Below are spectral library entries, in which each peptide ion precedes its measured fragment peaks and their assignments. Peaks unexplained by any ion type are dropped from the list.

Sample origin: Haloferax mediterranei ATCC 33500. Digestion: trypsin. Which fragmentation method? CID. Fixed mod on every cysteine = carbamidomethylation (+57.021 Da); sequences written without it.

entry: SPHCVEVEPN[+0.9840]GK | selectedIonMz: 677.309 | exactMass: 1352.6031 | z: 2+
|mz|height|assignment|
|:-:|:-:|:-:|
|70.065|4|imm. P|
|84.080|4|imm. K-NH3|
|110.071|9|imm. H|
|204.134|17|y2|
|270.105|2|PN[+0.9840]G internal|
|302.140|2|y3-NH3|
|304.144|3|b3-H2O|
|319.159|2|y3|
|322.145|2|b3|
|416.215|9|y4|
|526.206|2|HCVE internal|
|527.245|2|y5-H2O|
|585.267|100|y10^2+|
|604.247|1|b11^2+|
|809.359|4|b7|
|872.442|2|y8|
|938.398|5|b8|
|1032.458|4|y9|
|1150.482|2|b10|
|1151.493|3|y10-H2O|
Reliability: 0.99